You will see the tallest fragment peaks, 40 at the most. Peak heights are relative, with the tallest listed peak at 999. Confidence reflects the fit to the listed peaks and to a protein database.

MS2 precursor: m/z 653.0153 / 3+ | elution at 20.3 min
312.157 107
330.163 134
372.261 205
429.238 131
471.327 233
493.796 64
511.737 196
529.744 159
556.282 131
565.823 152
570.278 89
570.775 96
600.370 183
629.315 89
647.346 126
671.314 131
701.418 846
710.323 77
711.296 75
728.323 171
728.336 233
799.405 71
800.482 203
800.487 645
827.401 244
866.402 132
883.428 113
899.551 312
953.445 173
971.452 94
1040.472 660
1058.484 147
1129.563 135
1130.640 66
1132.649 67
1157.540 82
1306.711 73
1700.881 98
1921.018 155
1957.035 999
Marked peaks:
372.261 y3 +KPK
471.327 y4 +V
600.370 y5 +E
701.418 y6 +T
800.487 y7 +V
899.551 y8 +V
493.796 y9^2 +S
1130.640 y11 +GS
565.823 y11^2
1700.881 y18
556.282 b6
671.314 b7 +N[+0.9840]
728.336 b8 +G
827.401 b9 +V
971.452 b11 +GS
1058.484 b12 +S
529.744 b12^2
710.323 b8-18
866.402 b10-18
953.445 b11-18
1040.472 b12-18
570.278 b13-18^2
799.405 a9
647.346 precursor-17^3
1957.035 precursor
312.157 int. VTE-18
330.163 int. VTE
570.775 b13-18^2+i
Proposed peptides:
- KQGGQGN[+0.9840]GVGSSVVTEVKPK	0.95
PTMs: deamidation on N7
Chemical formula: C82H141N25O30
Theoretical neutral mass: 1956.0276 Da
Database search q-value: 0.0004
From protein: ATP-dependent Clp protease adapter protein ClpS (clpS, B8GZM8)
Protein's organism: Caulobacter vibrioides
Stretches of unproven order: K1-Q2, G3-G6, G10-S11, K18-K20

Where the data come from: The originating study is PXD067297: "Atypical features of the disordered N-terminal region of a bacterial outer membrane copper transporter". Sample organism: Caulobacter vibrioides NA1000. The sample: strain: NA1000; medium: PYE. Digest: trypsin. Which instrument? timsTOF Pro.